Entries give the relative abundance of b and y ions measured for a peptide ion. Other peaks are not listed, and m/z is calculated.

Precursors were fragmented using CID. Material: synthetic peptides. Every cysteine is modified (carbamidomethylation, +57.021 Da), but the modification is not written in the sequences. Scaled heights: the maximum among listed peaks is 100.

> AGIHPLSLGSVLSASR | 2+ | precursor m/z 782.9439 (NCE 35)
242.15 1 b3
262.15 1 y2
333.19 1 y3
379.21 20 b4
388.72 1 y8^2
395.23 1 b8^2
420.22 2 y4
445.26 1 y9^2
467.26 1 b10^2
476.26 1 b5
516.80 1 b11^2
533.30 2 y5
545.32 1 y11^2
573.34 1 b12^2
589.35 4 b6
593.84 4 y12^2
632.37 2 y6
652.37 1 b14^2
662.37 19 y13^2
676.38 4 b7
695.89 1 b15^2
718.91 2 y14^2
719.40 3 y7
747.43 3 y15^2
776.43 12 y8
789.46 2 b8
846.48 2 b9
889.51 9 y9
933.52 1 b10
976.54 11 y10
1032.58 2 b11
1089.63 7 y11
1145.67 3 b12
1186.68 100 y12
1232.70 1 b13
1303.74 2 b14
1323.74 1 y13
1390.77 1 b15
1436.82 1 y14

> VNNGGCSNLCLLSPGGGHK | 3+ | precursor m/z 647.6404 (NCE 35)
214.12 7 b2
228.12 1 y5^2
276.65 11 y6^2
284.17 1 y2
320.16 4 y7^2
328.16 2 b3
341.19 1 y3
376.71 3 y8^2
385.18 2 b4
398.21 1 y4
433.25 2 y9^2
442.20 1 b5
455.24 1 y5
513.26 4 y10^2
552.29 18 y6
602.24 2 b6
626.83 5 y12^2
639.32 27 y7
670.34 9 y13^2
689.27 1 b7
750.36 6 y14^2
752.40 11 y8
778.87 21 y15^2
803.31 2 b8
807.38 41 y16^2
864.40 100 y17^2
865.49 24 y9
897.90 3 b18^2
916.39 2 b9
1025.52 2 y10
1076.42 2 b10
1138.60 1 y11
1189.51 3 b11
1302.59 1 b12
1389.62 1 b13

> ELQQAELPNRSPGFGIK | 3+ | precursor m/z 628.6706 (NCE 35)
243.13 1 b2
260.20 1 y2
261.16 1 y5^2
309.68 1 y6^2
317.22 1 y3
353.20 25 y7^2
371.19 2 b3
431.25 1 y8^2
464.29 2 y4
488.27 1 y9^2
499.25 3 b4
521.31 1 y5
536.80 100 y10^2
570.29 3 b5
590.31 1 b10^2
593.34 50 y11^2
618.36 3 y6
633.83 1 b11^2
657.86 58 y12^2
682.35 6 b12^2
693.38 56 y13^2
699.33 2 b6
705.39 1 y7
710.86 1 b13^2
757.41 96 y14^2
784.40 1 b14^2
812.91 6 b15^2
821.44 31 y15^2
869.45 1 b16^2
909.47 1 b8
975.54 1 y9
1023.51 1 b9
1072.59 1 y10
1185.67 1 y11
1266.64 1 b11
1385.75 1 y13
1420.72 1 b13